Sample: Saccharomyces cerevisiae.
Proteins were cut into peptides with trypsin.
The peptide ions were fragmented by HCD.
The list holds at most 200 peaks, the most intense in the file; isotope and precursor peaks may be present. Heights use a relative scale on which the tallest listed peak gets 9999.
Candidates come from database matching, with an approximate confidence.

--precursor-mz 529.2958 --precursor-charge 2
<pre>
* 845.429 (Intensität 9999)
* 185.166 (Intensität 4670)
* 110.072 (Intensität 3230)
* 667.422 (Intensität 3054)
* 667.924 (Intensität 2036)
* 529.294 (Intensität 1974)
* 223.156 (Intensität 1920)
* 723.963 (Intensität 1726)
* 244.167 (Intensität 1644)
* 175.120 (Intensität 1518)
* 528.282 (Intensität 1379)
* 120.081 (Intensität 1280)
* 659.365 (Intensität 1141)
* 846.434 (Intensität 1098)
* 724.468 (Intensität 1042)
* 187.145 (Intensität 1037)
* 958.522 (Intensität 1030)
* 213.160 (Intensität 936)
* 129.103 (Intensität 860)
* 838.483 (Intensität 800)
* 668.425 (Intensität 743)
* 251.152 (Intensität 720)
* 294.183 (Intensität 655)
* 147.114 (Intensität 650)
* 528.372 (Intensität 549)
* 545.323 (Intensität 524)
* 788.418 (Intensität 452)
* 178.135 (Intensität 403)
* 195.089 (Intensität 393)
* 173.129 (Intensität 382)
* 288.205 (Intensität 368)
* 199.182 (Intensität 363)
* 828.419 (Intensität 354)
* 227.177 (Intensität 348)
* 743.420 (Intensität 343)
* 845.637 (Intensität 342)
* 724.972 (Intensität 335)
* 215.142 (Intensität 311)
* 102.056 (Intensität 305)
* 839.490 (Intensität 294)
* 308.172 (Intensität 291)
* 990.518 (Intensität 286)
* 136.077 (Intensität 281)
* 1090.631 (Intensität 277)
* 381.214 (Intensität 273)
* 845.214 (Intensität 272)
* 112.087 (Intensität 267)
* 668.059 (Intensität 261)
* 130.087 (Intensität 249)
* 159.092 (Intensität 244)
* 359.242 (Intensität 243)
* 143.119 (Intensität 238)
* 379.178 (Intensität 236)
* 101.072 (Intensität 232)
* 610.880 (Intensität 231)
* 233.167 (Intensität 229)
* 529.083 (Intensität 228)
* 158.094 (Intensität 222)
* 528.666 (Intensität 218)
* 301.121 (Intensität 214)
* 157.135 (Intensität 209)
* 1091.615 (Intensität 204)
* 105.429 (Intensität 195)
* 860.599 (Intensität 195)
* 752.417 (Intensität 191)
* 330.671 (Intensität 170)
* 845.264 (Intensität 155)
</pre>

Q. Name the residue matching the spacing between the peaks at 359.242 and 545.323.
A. The gap comes to 186.081. The residue that fits is tryptophan (W), residue mass 186.079.

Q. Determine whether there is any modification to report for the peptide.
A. No, there is none to report.

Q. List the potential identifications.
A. VIGENWAIR (very high, 99%)

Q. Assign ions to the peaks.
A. 102.056 is Imm-E, 112.087 is Imm-R-NH3, 158.094 is y1-NH3, 159.092 is Imm-W, 175.120 is y1, 185.166 is a2, 213.160 is b2, 288.205 is y2, 359.242 is y3, 381.214 is b4-H2O, 529.294 is p²⁺, 545.323 is y4, 659.365 is y5, 788.418 is y6, 845.429 is y7, 846.434 is y7 13C, 958.522 is y8

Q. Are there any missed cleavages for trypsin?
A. There are none.